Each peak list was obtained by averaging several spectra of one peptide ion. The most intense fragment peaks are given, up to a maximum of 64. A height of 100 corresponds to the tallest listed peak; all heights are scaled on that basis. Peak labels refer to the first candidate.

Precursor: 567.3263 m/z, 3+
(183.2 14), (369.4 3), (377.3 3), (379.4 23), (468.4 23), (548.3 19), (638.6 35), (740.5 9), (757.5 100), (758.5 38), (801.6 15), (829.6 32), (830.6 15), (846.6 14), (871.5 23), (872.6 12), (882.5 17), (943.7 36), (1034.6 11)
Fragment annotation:
* 757.5 = y6
* 758.5 = y6+i
* 943.7 = b8
* 638.6 = a6
* 829.6 = b7
* 468.4 = b4
* 379.4 = y6(2+)
* 871.5 = y7
* 830.6 = b7+i
* 801.6 = a7
* 872.6 = y7+i
* 1034.6 = y8
* 740.5 = y6-17
* 369.4 = b3
Candidate sequences:
- RLVVVVYNPLGWER, probability 90%
Modifications: none | Formula: C80H126N22O19 | Calculated monoisotopic mass: 1698.9570 Da

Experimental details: Sampled organism(s): Zea mays. For these spectra the fragmentation method was HCD. Fragment m/z values are accurate only to about 0.5.